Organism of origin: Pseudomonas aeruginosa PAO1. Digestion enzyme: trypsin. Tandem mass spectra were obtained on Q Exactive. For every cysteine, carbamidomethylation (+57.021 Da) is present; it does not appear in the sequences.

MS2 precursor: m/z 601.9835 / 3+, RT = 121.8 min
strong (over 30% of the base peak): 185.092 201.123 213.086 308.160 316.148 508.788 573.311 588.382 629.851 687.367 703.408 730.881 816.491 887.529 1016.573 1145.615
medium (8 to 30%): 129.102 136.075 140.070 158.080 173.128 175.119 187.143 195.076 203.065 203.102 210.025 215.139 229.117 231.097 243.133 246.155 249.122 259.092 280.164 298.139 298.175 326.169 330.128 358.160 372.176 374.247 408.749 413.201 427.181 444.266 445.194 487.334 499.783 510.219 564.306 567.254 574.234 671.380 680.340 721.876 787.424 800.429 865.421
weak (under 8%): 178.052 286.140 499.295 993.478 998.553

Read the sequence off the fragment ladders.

Precursor at m/z 601.9835 and 3+, hence neutral mass 1802.929 Da.

y ions, from the C-terminus, starting at water plus a proton (19.018):
y1 175.119: +156.101 = R
y2 246.155: +71.036 = A
y3 374.247: +128.092 = K
y4 487.334: +113.087 = L/I
y5 588.382: +101.048 = T
y6 703.408: +115.026 = D
y7 816.491: +113.083 = L/I
y8 887.529: +71.038 = A
y9 1016.573: +129.044 = E
y10 1145.615: +129.042 = E
Step from the final y ion to the whole peptide (MH+): 658.32 = an unread stretch

These singly charged ions give only part of the sequence: <gap 658.32>EEALDTLKAR. Leu and Ile weigh the same, so both are written L.

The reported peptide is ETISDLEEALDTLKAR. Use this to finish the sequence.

658.32 = ETISDL (calculated 658.317)
Calculated mass 1802.926 Da; observed 1802.929 Da.

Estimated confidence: almost certain
Assignments: 175.119 [y1+]; 246.155 [y2+]; 374.247 [y3+]; 487.334 [y4+]; 588.382 [y5+]; 703.408 [y6+]; 816.491 [y7+]; 408.749 [y7++]; 887.529 [y8+]; 444.266 [y8++]; 1016.573 [y9+]; 508.788 [y9++]; 1145.615 [y10+]; 573.311 [y10++]; 629.851 [y11++]; 687.367 [y12++]; 730.881 [y13++]; 787.424 [y14++]; 231.097 [b2+]; 998.553 [y9-H2O+]; 499.783 [y9-H2O++]; 564.306 [y10-H2O++]; 721.876 [y13-H2O++]; 213.086 [b2-H2O+]; 326.169 [b3-H2O+]; 413.201 [b4-H2O+]; 203.102 [a2+]; 173.128 [int. IS-CO]; 187.143 [int. TI-CO]; 201.123 [int. IS]; 203.065 [int. SD]; 215.139 [int. TI]; 229.117 [int. DL]; 243.133 [int. LE]; 259.092 [int. EE]; 298.139 [int. ISD-H2O]; 316.148 [int. ISD]; 330.128 [int. EEA]; 358.160 [int. DLE]; 372.176 [int. LEE]; 445.194 [int. SDLE]